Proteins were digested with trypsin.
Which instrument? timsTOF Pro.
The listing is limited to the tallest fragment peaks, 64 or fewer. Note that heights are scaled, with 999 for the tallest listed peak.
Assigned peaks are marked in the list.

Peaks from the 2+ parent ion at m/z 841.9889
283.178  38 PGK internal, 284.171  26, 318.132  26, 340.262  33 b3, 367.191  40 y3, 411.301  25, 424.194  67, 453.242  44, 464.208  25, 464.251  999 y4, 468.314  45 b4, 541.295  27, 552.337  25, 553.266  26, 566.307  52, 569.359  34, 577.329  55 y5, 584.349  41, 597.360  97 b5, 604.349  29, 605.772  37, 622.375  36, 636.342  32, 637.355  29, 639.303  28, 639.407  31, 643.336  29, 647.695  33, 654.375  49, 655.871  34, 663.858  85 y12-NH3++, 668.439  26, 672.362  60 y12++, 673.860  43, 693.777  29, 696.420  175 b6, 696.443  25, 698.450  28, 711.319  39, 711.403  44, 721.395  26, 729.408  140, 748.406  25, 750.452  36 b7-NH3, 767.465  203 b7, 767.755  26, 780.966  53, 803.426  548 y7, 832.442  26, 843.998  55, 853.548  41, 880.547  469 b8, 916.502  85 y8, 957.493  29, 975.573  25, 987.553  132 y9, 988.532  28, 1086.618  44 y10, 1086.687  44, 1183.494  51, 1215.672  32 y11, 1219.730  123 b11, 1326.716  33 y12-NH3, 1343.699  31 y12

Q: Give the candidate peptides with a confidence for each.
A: LLLQEVALPEIPGKY
Assignment confidence: secure, 99%

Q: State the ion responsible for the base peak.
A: That's y4 at m/z 464.251, in other words the last 4 residues (PGKY), charge 1+.

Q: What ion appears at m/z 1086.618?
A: m/z 1086.618 is identified as y10, representing the last 10 residues (VALPEIPGKY), charge 1+.